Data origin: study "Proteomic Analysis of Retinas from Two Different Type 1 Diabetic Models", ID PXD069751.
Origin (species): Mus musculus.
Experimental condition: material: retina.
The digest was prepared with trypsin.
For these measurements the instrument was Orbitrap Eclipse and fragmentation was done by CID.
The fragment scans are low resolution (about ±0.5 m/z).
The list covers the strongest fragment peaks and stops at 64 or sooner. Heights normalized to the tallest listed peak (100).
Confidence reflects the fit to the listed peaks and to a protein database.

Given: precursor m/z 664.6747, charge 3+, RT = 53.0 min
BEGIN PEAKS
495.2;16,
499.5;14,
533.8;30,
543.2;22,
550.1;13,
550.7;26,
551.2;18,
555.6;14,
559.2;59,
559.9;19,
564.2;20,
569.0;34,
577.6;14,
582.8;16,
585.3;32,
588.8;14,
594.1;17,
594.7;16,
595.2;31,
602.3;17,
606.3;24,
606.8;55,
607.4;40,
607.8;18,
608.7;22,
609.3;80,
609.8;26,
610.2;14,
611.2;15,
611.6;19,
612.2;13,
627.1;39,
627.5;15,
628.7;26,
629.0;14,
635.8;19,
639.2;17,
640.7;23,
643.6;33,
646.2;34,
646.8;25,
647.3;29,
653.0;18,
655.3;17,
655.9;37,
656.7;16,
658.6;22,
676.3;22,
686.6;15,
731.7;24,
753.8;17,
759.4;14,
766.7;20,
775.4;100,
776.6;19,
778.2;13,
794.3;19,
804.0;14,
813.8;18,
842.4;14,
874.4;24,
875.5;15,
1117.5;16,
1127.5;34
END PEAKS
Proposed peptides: unassigned